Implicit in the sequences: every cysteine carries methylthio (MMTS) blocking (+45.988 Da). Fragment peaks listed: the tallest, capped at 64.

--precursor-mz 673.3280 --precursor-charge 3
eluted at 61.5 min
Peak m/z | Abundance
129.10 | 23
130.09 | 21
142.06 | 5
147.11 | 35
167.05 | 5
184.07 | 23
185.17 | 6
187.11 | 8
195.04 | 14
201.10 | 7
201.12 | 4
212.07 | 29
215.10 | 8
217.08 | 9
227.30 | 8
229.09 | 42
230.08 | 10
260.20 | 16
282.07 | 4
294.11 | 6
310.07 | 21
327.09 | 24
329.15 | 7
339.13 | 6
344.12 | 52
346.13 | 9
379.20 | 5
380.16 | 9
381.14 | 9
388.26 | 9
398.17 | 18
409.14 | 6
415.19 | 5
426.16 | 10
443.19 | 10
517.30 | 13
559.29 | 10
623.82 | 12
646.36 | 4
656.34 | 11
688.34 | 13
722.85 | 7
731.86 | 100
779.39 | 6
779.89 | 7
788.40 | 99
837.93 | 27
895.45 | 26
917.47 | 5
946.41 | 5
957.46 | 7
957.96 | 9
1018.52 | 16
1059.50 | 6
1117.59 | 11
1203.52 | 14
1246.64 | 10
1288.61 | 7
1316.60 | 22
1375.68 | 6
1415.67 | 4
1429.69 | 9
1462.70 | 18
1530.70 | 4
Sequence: NNDVISEEVTERDEGALK
Assignment confidence: secure
PTMs: none; Molecular formula: C82H136N24O35; Mass error: +1.1 ppm; Bonds covered: 13 of 17; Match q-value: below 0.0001
Fragment ions: 147.11 y1; 260.20 y2; 388.26 y4; 517.30 y5; 917.47 y8; 1018.52 y9; 1117.59 y10; 559.29 y10 2+; 1246.64 y11; 623.82 y11 2+; 1375.68 y12; 688.34 y12 2+; 1462.70 y13; 731.86 y13 2+; 788.40 y14 2+; 837.93 y15 2+; 895.45 y16 2+; 229.09 b2; 344.12 b3; 443.19 b4; 129.10 y1-H2O; 130.09 y1-NH3; 722.85 y13-H2O 2+; 779.39 y14-H2O 2+; 212.07 b2-NH3; 327.09 b3-NH3; 426.16 b4-NH3; 201.10 a2; 415.19 a4; 187.11 int(DV-CO); 201.12 int(IS); 215.10 int(DV); 217.08 int(SE); 230.08 int(ND); 329.15 int(NDV); 346.13 int(SEE); 779.89 y14-H2O 2+ iso1

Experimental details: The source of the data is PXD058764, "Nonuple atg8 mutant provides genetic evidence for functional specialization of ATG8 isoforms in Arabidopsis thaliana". The sample was taken from Arabidopsis thaliana. Experimental condition: strain: Col-0; material: seedlings, 7-day-old; extract: streptavidin pull-down of biotinylated proteins, on-bead trypsin digest. The digest was prepared with trypsin. MS instrument: Orbitrap Exploris 480 | fragmentation: HCD.